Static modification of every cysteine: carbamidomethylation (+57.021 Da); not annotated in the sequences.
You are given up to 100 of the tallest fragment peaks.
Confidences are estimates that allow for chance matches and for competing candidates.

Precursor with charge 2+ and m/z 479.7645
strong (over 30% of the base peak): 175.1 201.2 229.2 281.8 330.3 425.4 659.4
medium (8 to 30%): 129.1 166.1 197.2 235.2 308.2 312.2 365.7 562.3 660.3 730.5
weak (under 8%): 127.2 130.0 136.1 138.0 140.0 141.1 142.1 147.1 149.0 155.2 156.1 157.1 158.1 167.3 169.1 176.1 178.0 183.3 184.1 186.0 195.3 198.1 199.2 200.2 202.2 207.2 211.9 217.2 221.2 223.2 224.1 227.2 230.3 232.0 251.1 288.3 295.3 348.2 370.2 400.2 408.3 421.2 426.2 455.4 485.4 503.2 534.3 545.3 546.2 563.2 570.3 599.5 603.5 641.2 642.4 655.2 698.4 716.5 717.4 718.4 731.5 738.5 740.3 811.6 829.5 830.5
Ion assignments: 175.1: y1 | 312.2: y2 | 425.4: y3 | 562.3: y4 | 281.8: y4^2+ | 659.4: y5 | 330.3: y5^2+ | 730.5: y6 | 365.7: y6^2+ | 229.2: b2 | 534.3: b5 | 408.3: y3-NH3 | 545.3: y4-NH3 | 642.4: y5-NH3 | 201.2: a2 | 426.2: y3 13C | 563.2: y4 13C | 660.3: y5 13C | 731.5: y6 13C
Putative IDs:
1) DLAPHLHR [0.99]
Modifications: none
Theoretical neutral mass: 957.5144 Da
Mass error: -0.0 ppm
Intensity explained: 69%
Backbone bonds with an ion: 6 of 7
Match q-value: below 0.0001
Neutral mass: 957.514 Da
Order not shown by the fragments: D1-L2

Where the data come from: Sample from Mycolicibacterium smegmatis. Recorded for this sample: material: whole cells; medium: Middlebrook 7H9; time: mid-exponential phase (OD600 0.8); genotype: nagA deletion mutant. Proteins were cut into peptides with trypsin. The instrument in this experiment was Orbitrap Fusion. Low-resolution MS/MS; allow 0.5 m/z on fragment masses.